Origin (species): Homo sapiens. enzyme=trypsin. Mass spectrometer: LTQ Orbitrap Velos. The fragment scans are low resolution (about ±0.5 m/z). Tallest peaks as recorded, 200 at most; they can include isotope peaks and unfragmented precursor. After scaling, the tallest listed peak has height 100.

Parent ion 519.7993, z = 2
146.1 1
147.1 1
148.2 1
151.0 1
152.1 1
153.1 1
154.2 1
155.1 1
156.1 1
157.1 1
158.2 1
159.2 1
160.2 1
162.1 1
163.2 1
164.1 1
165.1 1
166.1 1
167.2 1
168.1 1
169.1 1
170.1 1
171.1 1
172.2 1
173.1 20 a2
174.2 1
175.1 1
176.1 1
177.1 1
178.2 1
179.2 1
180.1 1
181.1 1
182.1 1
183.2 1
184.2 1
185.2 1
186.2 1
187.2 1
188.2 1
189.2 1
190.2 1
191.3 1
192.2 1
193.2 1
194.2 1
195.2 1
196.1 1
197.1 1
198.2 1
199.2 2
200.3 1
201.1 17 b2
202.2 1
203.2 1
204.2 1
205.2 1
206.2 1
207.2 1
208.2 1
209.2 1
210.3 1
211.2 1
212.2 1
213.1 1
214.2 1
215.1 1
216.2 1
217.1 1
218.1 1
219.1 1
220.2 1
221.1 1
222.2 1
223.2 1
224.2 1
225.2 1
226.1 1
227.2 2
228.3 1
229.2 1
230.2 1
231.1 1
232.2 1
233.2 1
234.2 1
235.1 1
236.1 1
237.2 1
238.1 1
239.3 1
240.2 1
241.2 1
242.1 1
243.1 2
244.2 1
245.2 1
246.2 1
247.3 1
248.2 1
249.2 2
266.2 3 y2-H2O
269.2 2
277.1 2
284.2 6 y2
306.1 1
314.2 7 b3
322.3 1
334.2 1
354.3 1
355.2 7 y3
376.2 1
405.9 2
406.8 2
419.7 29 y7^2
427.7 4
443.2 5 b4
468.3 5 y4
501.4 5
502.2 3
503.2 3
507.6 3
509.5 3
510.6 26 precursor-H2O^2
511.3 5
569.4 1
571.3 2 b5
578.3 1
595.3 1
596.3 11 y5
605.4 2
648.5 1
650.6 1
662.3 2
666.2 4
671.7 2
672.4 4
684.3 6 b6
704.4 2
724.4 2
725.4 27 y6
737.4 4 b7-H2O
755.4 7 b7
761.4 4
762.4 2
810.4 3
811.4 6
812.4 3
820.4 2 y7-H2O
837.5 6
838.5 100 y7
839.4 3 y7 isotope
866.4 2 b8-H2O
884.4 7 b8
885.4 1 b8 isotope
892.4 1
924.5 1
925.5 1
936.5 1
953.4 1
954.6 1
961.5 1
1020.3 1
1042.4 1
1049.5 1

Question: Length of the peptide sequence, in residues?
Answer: The peptide is 9 residues long.

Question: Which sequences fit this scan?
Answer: {"SILEQLAEK[+8.0142]": "99%"}